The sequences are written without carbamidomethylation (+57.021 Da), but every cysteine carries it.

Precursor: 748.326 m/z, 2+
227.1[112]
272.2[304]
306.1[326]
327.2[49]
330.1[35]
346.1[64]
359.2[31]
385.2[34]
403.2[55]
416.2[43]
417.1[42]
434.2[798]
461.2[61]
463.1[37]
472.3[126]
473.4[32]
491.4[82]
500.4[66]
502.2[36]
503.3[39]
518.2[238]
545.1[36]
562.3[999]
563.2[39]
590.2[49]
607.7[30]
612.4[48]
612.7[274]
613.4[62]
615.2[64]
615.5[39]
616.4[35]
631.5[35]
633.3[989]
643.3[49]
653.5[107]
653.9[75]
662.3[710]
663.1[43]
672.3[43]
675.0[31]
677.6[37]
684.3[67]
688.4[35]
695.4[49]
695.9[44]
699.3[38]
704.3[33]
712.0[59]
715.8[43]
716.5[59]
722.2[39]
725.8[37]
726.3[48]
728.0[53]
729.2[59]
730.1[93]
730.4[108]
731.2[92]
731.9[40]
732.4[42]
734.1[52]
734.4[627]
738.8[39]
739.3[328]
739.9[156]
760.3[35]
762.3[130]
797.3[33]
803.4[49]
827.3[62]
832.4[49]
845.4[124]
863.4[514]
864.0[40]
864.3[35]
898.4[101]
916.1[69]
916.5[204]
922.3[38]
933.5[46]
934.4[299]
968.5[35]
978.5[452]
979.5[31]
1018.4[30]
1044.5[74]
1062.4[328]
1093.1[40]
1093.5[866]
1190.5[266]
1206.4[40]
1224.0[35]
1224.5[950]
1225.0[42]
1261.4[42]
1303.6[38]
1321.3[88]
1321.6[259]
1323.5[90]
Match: TAVMDDETAQQMR (0.99)
Molecular formula: C58H98N18O24S2
Calculated monoisotopic mass: 1494.6443 Da
Intensity explained: 74%
Bond coverage: 9 of 12
From protein: Fimbrin (AB1Y20_003342, A0AB34JAL3)
Measured neutral mass: 1494.637 Da
Stretches of unproven order: T1-A2, D6-E7, T8-A9
Identified fragments: y2 at 306.1; y3 at 434.2; y4 at 562.3; y6 at 734.4; y8 at 978.5; y9 at 1093.5; y10 at 1224.5; y10^2+ at 612.7; y11 at 1323.5; y11^2+ at 662.3; b3 at 272.2; b4 at 403.2; b5 at 518.2; b7 at 762.3; b9 at 934.4; b10 at 1062.4; b11 at 1190.5; b12 at 1321.6; y6-18 at 716.5; y11-18^2+ at 653.5; b4-18 at 385.2; b9-18 at 916.5; b10-18 at 1044.5; b12-18 at 1303.6; y5 or b6 at 633.3; b8-18 or y7-18 at 845.4; y7 or b8 at 863.4; p-18^2+ at 739.3; y4 M+1 at 563.2; y8 M+1 at 979.5

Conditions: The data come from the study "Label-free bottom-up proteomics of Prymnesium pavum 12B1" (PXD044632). Source organism: Prymnesium parvum. Conditions of this sample: strain: 12B1; material: lyophilized cell pellet; extract: tryptic peptides (urea/SDS lysate). Enzymatic digestion was performed using trypsin. Instrument: Orbitrap Fusion (fragmentation by CID). MS2 resolution: low (0.5 m/z tolerance).